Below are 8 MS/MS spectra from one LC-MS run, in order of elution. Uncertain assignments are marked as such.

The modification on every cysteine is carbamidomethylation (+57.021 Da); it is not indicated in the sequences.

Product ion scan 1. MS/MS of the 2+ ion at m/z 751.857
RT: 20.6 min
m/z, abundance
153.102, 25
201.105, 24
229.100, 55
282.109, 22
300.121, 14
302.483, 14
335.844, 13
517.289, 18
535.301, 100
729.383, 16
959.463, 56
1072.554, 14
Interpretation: DSPMLTEGHPGPHK
Match confidence: 90%
Observed mass: 1501.699 Da
Fragment matches: int PM-CO at 201.11 | int PM at 229.10 | b3-H2O at 282.11 | b3 at 300.12 | y5 at 535.30 | y7 at 729.38 | y9 at 959.46 | y10 at 1072.55

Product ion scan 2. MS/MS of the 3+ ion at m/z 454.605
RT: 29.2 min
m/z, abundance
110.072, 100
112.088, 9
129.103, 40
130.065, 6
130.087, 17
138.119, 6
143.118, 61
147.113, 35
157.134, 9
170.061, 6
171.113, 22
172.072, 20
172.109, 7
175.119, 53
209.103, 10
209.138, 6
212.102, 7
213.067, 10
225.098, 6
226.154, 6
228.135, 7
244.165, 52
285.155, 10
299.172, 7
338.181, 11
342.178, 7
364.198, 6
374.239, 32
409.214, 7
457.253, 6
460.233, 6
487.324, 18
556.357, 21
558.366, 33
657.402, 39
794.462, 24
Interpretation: IGINGLHTGPVKR
Match confidence: 90%
Observed mass: 1360.793 Da
Fragment matches: imm H at 110.07 | imm R-NH3 at 112.09 | a2 at 143.12 | b2 at 171.11 | int NG at 172.07 | y1 at 175.12 | int IN at 228.14 | int GIN at 285.16 | int GING at 342.18 | y5 at 556.36 | y6 at 657.40 | y7 at 794.46

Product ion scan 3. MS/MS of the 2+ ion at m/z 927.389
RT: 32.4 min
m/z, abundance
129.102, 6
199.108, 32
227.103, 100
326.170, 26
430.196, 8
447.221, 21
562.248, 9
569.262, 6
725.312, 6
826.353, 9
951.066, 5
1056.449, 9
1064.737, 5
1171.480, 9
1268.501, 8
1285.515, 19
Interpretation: GGEPEVNDTETYDNGEK
Match confidence: 90%
Observed mass: 1852.763 Da
Fragment matches: y1-H2O at 129.10 | int PEV at 326.17 | y4-NH3 at 430.20 | y4 at 447.22 | y5 at 562.25 | b6 at 569.26 | y6 at 725.31 | y7 at 826.35 | y9 at 1056.45 | y10 at 1171.48 | y11-NH3 at 1268.50 | y11 at 1285.52

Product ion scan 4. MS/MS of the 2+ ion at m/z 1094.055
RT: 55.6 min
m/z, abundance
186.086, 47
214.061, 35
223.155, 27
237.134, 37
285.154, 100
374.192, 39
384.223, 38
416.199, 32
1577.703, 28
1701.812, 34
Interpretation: VHHLELDVDGDRTDVPELK
Match confidence: 60%
Observed mass: 2186.095 Da
Fragment matches: b2 at 237.13 | b3 at 374.19 | b15 at 1701.81

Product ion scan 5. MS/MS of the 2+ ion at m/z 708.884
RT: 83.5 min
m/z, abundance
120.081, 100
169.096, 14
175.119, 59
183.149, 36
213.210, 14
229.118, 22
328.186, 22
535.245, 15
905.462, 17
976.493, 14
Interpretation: IDVLANNAGGIFGR
Match confidence: 90%
Observed mass: 1415.753 Da
Fragment matches: imm F at 120.08 | y1 at 175.12 | b2 at 229.12 | b3 at 328.19 | y9 at 905.46 | y10 at 976.49

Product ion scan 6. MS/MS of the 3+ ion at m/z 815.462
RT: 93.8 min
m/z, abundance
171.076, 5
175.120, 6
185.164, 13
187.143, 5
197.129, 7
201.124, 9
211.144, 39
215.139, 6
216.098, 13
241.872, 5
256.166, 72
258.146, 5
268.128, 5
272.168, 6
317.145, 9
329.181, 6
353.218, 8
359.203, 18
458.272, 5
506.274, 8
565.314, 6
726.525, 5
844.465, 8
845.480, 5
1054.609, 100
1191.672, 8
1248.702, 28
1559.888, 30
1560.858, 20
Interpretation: VGVITSGALSPTLGHPIAMALVSPR
Match confidence: 90%
Observed mass: 2443.364 Da
Fragment matches: y1 at 175.12 | int IT-CO at 187.14 | int IT-H2O at 197.13 | int LS at 201.12 | int PI at 211.14 | int IT at 215.14 | int SGA at 216.10 | b3 at 256.17 | y2 at 272.17 | int TSGA at 317.15 | int SGAL at 329.18 | y3 at 359.20 | y4 at 458.27 | int PTLGH at 506.27 | y8 at 844.47 | y10 at 1054.61 | y11 at 1191.67 | y12 at 1248.70 | y15 at 1559.89

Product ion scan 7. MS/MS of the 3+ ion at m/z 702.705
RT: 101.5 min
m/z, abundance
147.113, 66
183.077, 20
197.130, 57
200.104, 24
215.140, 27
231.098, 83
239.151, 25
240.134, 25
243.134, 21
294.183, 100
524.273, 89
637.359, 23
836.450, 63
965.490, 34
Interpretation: QKILDEATELEAQITEFK
Match confidence: 90%
Observed mass: 2105.093 Da
Fragment matches: y1 at 147.11 | int IT-H2O at 197.13 | int AQ at 200.10 | int IT at 215.14 | int TE at 231.10 | b2-H2O at 239.15 | b2-NH3 at 240.13 | int EL at 243.13 | y2 at 294.18 | y4 at 524.27 | y5 at 637.36 | y7 at 836.45 | y8 at 965.49

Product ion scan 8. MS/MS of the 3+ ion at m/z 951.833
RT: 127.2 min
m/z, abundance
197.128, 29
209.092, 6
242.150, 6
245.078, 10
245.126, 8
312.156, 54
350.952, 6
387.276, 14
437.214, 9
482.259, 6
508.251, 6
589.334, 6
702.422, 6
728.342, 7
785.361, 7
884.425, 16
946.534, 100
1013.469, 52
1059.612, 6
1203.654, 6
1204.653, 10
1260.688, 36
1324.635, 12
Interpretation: DALHAGYGVEPVDIGVGGSIPFISDLVR
Match confidence: 99%
Observed mass: 2852.477 Da
Fragment matches: int PV at 197.13 | int PF at 245.13 | int PVD at 312.16 | y3 at 387.28 | b4 at 437.21 | int PVDIG at 482.26 | b5 at 508.25 | y5 at 589.33 | y6 at 702.42 | b7 at 728.34 | b8 at 785.36 | b9 at 884.43 | y8 at 946.53 | b10 at 1013.47 | y9 at 1059.61 | y11 at 1203.65 | y12 at 1260.69 | b13 at 1324.64

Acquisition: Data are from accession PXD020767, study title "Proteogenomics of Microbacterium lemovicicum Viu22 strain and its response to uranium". organism=Microbacterium sp. LEw-1055. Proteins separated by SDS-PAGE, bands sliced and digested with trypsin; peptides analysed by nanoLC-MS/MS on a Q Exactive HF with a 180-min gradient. Conditions of this sample: strain: Viu22. Protease for the digest: trypsin. The instrument was Q Exactive HF.